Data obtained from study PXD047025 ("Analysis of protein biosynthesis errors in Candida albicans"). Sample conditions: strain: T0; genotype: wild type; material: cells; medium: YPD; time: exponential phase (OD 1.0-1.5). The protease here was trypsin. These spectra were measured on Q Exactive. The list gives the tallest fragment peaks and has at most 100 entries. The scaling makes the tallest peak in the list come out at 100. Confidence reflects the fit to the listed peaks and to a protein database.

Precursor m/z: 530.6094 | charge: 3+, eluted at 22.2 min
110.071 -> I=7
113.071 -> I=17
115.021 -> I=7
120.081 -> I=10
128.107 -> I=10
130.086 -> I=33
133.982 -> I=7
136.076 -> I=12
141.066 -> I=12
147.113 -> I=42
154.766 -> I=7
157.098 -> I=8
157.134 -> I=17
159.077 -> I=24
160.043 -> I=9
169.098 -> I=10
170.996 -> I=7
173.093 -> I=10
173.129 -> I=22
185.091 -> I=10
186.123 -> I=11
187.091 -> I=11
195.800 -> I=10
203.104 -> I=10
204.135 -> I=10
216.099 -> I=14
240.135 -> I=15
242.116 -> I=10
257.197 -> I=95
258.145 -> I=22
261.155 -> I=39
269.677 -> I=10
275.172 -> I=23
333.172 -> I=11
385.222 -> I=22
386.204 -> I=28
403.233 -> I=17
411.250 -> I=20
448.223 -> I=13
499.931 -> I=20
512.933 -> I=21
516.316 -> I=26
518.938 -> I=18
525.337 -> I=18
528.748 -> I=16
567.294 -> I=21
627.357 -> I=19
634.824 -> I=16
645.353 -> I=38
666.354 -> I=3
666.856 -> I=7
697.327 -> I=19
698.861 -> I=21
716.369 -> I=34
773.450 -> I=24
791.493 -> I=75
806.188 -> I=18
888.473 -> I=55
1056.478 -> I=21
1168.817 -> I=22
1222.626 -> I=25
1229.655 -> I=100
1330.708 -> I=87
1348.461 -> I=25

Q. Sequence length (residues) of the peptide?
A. Residues: 14.

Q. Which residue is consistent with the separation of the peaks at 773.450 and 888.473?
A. With a residue mass of 115.027, aspartate (D) matches the gap of 115.023.

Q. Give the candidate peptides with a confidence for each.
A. GTTTNNLDKEIQQK (prob. 99%)

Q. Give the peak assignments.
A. 130.086: y1-NH3 | 141.066: b2-H2O | 147.113: y1 | 159.077: b2 | 185.091: int. TT-H2O | 203.104: int. TT | 216.099: int. TN | 242.116: b3-H2O | 258.145: y2-NH3 | 275.172: y2 | 385.222: y3-H2O | 386.204: y3-NH3 | 403.233: y3 | 516.316: y4 | 528.748: b10-H2O++ | 627.357: y5-H2O | 645.353: y5 | 716.369: y12++ | 773.450: y6 | 888.473: y7 | 1056.478: b10-H2O | 1229.655: y10 | 1330.708: y11

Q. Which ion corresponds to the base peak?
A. m/z 1229.655: y10, the last 10 residues (NNLDKEIQQK), charge 1+.

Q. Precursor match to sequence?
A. By calculation the m/z is 530.6092, which means an error of +0.4 ppm.